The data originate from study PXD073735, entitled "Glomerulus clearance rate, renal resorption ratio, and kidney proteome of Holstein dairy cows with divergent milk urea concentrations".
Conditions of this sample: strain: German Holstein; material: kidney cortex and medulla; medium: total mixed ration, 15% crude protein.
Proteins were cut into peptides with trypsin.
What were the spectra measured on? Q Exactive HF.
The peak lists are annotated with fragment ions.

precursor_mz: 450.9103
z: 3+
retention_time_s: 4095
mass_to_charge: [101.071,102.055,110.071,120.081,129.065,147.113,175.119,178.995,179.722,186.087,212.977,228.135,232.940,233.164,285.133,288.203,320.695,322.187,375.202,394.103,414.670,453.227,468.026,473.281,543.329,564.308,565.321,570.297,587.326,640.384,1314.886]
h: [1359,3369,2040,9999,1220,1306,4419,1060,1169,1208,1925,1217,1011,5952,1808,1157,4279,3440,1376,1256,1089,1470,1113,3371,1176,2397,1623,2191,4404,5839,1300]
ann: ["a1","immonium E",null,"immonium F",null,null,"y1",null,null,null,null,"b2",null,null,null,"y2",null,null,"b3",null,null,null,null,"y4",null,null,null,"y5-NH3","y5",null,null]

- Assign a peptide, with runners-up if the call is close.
  QVFFELNGQLR, 0.99

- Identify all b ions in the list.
  b2 and b3.